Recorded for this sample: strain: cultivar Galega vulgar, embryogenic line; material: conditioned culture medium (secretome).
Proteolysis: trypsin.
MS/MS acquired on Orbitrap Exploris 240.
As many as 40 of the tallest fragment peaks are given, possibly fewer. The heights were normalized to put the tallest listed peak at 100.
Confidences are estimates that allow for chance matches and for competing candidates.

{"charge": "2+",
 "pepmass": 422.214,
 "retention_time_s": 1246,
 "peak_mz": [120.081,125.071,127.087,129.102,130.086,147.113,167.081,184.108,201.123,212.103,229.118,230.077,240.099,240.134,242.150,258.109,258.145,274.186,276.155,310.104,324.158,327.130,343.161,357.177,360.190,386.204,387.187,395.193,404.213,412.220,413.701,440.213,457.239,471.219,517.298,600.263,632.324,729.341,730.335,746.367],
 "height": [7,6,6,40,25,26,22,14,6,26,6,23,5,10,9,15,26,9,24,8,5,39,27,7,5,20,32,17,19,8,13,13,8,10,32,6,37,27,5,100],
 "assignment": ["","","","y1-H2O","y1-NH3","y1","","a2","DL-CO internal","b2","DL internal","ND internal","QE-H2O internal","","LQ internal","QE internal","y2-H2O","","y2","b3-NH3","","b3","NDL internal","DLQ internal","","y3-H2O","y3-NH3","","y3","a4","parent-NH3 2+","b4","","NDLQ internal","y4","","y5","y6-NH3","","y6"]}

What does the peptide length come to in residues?
The peptide is 7 residues long.

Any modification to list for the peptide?
No reportable modification.

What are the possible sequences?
{"PNDLQEK": "99%"}

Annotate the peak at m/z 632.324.
Peak m/z 632.324 -> y5: the last 5 residues (DLQEK), charge 1+.